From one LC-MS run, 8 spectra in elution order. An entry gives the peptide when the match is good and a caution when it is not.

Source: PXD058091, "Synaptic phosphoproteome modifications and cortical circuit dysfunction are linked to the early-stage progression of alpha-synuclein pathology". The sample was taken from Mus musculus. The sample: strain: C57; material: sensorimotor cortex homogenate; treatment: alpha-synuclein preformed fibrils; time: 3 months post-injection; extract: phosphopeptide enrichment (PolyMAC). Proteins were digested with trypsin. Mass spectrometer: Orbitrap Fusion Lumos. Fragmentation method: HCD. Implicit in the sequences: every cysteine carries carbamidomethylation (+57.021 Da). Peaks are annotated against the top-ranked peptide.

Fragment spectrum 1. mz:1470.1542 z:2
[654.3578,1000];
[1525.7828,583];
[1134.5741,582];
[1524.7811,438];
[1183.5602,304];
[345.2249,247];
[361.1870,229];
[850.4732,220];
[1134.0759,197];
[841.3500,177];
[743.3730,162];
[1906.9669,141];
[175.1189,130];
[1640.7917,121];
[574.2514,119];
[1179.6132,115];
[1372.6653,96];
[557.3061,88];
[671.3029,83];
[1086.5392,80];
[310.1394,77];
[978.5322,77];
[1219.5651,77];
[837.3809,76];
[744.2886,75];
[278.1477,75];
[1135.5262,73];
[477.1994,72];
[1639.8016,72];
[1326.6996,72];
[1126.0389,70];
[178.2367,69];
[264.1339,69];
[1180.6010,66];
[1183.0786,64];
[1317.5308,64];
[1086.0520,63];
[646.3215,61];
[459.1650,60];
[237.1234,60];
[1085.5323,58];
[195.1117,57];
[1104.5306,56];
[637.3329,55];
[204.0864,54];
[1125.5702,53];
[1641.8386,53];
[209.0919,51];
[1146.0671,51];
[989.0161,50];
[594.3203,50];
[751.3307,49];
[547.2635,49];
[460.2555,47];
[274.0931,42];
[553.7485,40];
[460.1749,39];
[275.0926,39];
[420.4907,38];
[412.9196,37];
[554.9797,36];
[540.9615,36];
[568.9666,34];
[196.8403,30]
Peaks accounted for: 654.3578: y6, 1525.7828: y14 iso1, 1524.7811: y14, 345.2249: y3, 850.4732: y8, 1134.0759: y22-H3PO4(2+), 1906.9669: y18, 175.1189: y1, 1640.7917: y15 iso1, 574.2514: b5-H3PO4, 1179.6132: y11, 557.3061: y5, 671.3029: b6-H3PO4, 310.1394: int PPD, 978.5322: y9, 477.1994: b4-H3PO4, 1639.8016: y15, 1326.6996: y12, 1126.0389: y21-NH3(2+), 1183.0786: y22(2+), 1317.5308: b12-H3PO4, 459.1650: int PPPS[Phospho], 195.1117: int PP, 637.3329: y6-NH3, 460.2555: y4
Proposed peptide: T[Phospho]YETPPPS[Phospho]PGLDPTFSNQPVPPDAVR, 50%; else TYET[Phospho]PPPS[Phospho]PGLDPTFSNQPVPPDAVR, 45%
Positional isomers that this scan does not fully resolve.
Protein's organism: Mus musculus

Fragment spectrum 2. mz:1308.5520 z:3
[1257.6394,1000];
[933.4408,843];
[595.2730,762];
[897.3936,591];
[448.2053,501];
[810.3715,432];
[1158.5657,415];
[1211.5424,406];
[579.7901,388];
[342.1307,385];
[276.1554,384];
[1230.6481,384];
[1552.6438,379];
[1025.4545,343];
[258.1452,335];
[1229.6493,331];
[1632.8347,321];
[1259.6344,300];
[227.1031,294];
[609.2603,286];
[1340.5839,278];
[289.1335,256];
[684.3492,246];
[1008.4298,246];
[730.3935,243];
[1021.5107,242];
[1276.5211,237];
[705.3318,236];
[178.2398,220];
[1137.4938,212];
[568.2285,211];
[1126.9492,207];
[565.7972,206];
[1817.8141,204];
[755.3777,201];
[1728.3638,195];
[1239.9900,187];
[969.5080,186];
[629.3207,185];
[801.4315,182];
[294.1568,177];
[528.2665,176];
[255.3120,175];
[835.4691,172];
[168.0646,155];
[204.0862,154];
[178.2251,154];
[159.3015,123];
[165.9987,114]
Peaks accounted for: 1257.6394: b12, 595.2730: y5, 897.3936: y8, 448.2053: y4, 810.3715: y7, 1158.5657: b11, 1211.5424: y10, 579.7901: b11(2+), 342.1307: int PED, 276.1554: y2, 1230.6481: a12 iso1, 1552.6438: y13, 1025.4545: y9, 258.1452: y2-H2O, 1229.6493: a12, 227.1031: int PE, 1340.5839: y11, 289.1335: b2, 1008.4298: y9-NH3, 730.3935: b7, 1021.5107: b10, 705.3318: y6-H2O, 1137.4938: b21-H3PO4(2+), 568.2285: int PEPED, 629.3207: b12(2+), 801.4315: b8, 294.1568: int GHV
Proposed peptide: KCTIAGVAYGHVPEPEDYGCS[Phospho]PDEWQSSQFGDEK, 90%
Protein's organism: Mus musculus

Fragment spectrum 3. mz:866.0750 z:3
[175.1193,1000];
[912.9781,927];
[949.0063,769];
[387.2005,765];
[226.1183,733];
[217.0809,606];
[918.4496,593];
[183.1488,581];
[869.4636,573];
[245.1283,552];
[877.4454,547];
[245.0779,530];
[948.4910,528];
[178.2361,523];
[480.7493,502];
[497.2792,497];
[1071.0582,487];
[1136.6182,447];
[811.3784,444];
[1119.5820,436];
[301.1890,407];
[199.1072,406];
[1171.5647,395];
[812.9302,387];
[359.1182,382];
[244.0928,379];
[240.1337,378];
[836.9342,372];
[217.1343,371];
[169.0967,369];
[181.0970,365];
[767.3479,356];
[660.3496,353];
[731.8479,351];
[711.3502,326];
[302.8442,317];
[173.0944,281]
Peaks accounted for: 175.1193: y1, 912.9781: y18-H3PO4(2+), 387.2005: y3, 226.1183: int QP, 217.0809: a2, 918.4496: y17(2+), 869.4636: y17-H3PO4(2+), 245.1283: int PF, 245.0779: b2, 948.4910: y19-H3PO4(2+), 1136.6182: y11-H3PO4, 811.3784: y15(2+), 812.9302: y16-H3PO4(2+), 359.1182: b3, 244.0928: int EN, 217.1343: int PF-CO, 767.3479: y14-NH3(2+)
Proposed peptide: DENPFASLTATSQPIATAARS[Phospho]PDR, 85%; else DENPFASLTATSQPIAT[Phospho]AARSPDR, 5%
Positional isomers that this scan does not fully resolve.

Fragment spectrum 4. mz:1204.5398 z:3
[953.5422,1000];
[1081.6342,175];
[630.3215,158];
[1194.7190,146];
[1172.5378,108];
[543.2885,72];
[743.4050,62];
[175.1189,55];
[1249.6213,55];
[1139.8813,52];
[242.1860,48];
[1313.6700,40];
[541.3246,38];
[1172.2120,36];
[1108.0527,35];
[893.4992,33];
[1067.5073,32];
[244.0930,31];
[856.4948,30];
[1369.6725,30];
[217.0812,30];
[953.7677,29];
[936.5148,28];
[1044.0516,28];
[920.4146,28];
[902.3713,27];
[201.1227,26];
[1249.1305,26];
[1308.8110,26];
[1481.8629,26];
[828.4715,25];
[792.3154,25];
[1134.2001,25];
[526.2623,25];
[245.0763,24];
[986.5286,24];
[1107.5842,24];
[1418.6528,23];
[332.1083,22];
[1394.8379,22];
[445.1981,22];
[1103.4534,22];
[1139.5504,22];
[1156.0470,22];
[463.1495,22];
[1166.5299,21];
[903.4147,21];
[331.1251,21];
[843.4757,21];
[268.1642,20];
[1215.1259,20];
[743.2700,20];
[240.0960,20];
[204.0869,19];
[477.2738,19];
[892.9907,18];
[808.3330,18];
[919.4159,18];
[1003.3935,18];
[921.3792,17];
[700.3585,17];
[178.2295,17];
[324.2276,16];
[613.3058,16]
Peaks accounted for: 953.5422: y9, 1081.6342: y10, 630.3215: y6, 1194.7190: y11, 543.2885: y5, 743.4050: y7, 175.1189: y1, 1249.6213: y24-H3PO4(2+) iso1, 242.1860: int LK, 541.3246: y10(2+), 893.4992: y17(2+) iso1, 244.0930: int EN, 856.4948: y8, 217.0812: int SE, 936.5148: y9-NH3, 201.1227: b2, 1249.1305: y24-H3PO4(2+), 1481.8629: y14, 828.4715: y16(2+), 526.2623: y5-NH3, 245.0763: int DE, 332.1083: int DES, 1394.8379: y13, 331.1251: int SEN, 477.2738: y9(2+), 892.9907: y17(2+), 919.4159: b8-H3PO4, 324.2276: int PLI
Proposed peptide: ISENYS[Phospho]DKS[Phospho]DVENADESSSSILKPLISPAAER, 60%; else IS[Phospho]ENYSDKS[Phospho]DVENADESSSSILKPLISPAAER, 20%; else ISENY[Phospho]SDKS[Phospho]DVENADESSSSILKPLISPAAER, 5%
Positional isomers that this scan does not fully resolve.
Protein's organism: Mus musculus

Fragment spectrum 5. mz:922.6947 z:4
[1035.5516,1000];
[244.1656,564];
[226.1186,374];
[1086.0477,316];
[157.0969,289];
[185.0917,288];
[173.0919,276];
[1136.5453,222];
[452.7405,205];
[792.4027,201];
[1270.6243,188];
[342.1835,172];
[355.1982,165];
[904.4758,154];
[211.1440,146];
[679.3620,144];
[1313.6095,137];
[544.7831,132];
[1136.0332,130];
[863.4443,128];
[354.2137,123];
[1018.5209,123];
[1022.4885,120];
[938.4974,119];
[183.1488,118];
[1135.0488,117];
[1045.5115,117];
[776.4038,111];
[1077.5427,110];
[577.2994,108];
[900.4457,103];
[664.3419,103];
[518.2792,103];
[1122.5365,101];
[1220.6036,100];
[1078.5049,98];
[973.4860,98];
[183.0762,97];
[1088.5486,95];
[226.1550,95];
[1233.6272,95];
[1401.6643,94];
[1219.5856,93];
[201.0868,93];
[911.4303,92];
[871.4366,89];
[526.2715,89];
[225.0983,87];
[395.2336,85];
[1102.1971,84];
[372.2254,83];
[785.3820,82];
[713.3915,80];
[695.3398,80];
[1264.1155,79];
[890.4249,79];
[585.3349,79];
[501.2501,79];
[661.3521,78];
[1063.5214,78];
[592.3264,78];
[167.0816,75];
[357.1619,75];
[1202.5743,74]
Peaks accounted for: 1035.5516: y9, 244.1656: y2, 226.1186: int PQ, 1086.0477: y19-H3PO4(2+), 157.0969: int PS-CO, 185.0917: int PS, 173.0919: a2, 792.4027: y14-H3PO4(2+), 1270.6243: b12-H2O, 342.1835: int PLM, 355.1982: y3-NH3, 211.1440: int PL, 679.3620: int PLMIHS, 1313.6095: y11-NH3, 354.2137: y3-H2O, 1018.5209: y9-NH3, 1022.4885: y17(2+), 938.4974: y8, 183.1488: int PL-CO, 1135.0488: y19(2+), 1045.5115: b10-H2O, 577.2994: b6-H2O, 664.3419: int PPQQNV, 518.2792: y9(2+), 973.4860: y17-H3PO4(2+), 183.0762: b2-H2O, 226.1550: y2-H2O, 1401.6643: b13-H2O, 201.0868: b2, 526.2715: int PSPLM, 225.0983: int HS, 372.2254: y3, 713.3915: y6, 1264.1155: y22-H3PO4(2+), 890.4249: y31(4+), 585.3349: y5, 1063.5214: b10, 592.3264: int PLMIH, 167.0816: int PS-H2O, 357.1619: int PQM, 1202.5743: y10
Proposed peptide: EAPSPLMIHSPQMPQFQSLTHQS[Phospho]PPQQNVQPK, 45%; else EAPSPLMIHSPQMPQFQS[Phospho]LTHQSPPQQNVQPK, 30%; else EAPSPLMIHSPQMPQFQSLT[Phospho]HQSPPQQNVQPK, 10%
Positional isomers that this scan does not fully resolve.
Protein's organism: Mus musculus

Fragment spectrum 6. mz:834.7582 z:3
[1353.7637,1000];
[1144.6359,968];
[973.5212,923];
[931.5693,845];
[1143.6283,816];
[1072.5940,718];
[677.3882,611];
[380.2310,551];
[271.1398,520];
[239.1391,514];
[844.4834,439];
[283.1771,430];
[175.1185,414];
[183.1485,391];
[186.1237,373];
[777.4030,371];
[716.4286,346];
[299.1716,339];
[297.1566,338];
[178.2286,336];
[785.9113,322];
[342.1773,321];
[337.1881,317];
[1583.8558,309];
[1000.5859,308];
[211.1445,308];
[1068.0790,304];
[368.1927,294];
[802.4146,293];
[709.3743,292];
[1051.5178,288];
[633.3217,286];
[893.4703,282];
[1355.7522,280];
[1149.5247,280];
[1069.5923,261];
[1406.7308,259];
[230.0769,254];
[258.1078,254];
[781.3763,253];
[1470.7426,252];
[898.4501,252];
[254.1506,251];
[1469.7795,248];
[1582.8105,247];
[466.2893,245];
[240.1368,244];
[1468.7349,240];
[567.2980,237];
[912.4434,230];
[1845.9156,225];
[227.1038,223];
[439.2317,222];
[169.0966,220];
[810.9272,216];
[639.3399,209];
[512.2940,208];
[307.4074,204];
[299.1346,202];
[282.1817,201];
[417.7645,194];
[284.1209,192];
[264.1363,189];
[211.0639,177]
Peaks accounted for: 1353.7637: y12, 1144.6359: y10 iso1, 973.5212: y8, 1143.6283: y10, 1072.5940: y9, 677.3882: y12(2+), 271.1398: b3, 844.4834: y7, 716.4286: y6, 299.1716: int LNA, 342.1773: b4, 1051.5178: b11-H3PO4, 282.1817: int PIA
Proposed peptide: AAQAS[Phospho]LNALNDPIAVEQALQEKK, 90%
Protein's organism: Mus musculus

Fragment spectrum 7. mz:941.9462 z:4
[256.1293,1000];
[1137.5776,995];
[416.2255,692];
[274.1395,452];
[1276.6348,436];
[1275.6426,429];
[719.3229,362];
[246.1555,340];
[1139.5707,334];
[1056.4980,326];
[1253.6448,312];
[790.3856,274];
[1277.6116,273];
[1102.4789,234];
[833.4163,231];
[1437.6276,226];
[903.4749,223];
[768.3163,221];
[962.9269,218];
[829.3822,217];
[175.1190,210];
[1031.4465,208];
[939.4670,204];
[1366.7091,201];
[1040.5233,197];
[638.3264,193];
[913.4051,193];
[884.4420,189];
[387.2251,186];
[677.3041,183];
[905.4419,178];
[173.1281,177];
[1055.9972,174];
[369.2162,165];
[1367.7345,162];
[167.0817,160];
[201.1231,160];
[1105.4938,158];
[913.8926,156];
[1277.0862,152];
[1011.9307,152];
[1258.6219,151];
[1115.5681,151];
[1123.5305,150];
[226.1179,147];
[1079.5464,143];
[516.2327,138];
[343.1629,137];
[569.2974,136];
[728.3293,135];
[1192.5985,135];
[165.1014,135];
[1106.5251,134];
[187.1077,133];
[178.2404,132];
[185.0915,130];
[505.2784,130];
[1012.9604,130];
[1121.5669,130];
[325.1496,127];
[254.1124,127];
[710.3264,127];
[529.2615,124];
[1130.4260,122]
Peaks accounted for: 256.1293: b3-H2O, 416.2255: y4, 274.1395: b3, 719.3229: y15-H3PO4(2+), 1056.4980: y22-H3PO4(2+) iso1, 1102.4789: y12-H3PO4, 1437.6276: y15-H3PO4, 768.3163: y15(2+), 962.9269: y20-H3PO4(2+), 829.3822: y9-H3PO4, 175.1190: y1, 1031.4465: y11-H3PO4, 913.4051: y19-H3PO4(2+), 387.2251: b4, 1055.9972: y22-H3PO4(2+), 369.2162: b4-H2O, 1011.9307: y20(2+), 516.2327: y11-H3PO4(2+), 343.1629: int SAPS, 728.3293: y8-H3PO4, 529.2615: int PSSAVS
Proposed peptide: SSVLPSALTTSAPSSAVSVVSSVDPTHASDTGGES[Phospho]PGSR, 85%
Protein's organism: Mus musculus

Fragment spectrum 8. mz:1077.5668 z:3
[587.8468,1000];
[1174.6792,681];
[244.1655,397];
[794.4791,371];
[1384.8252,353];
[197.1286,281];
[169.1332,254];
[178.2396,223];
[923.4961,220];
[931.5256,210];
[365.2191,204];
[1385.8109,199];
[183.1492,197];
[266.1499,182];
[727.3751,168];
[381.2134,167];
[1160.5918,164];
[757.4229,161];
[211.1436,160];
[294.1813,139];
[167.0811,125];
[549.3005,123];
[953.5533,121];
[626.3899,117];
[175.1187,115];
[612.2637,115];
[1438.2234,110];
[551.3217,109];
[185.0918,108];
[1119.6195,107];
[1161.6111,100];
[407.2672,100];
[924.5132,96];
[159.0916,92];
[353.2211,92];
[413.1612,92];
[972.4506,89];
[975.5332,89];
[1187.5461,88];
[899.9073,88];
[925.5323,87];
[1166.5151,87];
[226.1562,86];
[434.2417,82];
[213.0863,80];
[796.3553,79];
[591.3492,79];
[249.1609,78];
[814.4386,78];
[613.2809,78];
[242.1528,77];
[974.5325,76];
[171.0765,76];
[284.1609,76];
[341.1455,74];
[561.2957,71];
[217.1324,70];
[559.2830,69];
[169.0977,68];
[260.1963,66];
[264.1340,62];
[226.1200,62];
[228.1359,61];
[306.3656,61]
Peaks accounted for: 587.8468: y12(2+), 1174.6792: y12, 244.1655: y2, 794.4791: y8, 1384.8252: y14, 365.2191: int PAPV, 266.1499: int PAP, 381.2134: int PPSV, 294.1813: int PVP, 549.3005: int PPSVPA, 626.3899: y6, 612.2637: b7-H2O, 551.3217: int PAPVSV, 407.2672: int PVPL, 226.1562: y2-H2O, 796.3553: b9-H3PO4, 591.3492: int PLPPSV, 284.1609: int PSV
Proposed peptide: SADTPSAPS[Phospho]PPPTPAPVPVPLPPSVPAPVSVPK, 15%; else S[Phospho]ADTPSAPSPPPTPAPVPVPLPPSVPAPVSVPK, 15%; else SADT[Phospho]PSAPSPPPTPAPVPVPLPPSVPAPVSVPK, 15%; else SADTPS[Phospho]APSPPPTPAPVPVPLPPSVPAPVSVPK, 10%
Positional isomers that this scan does not fully resolve.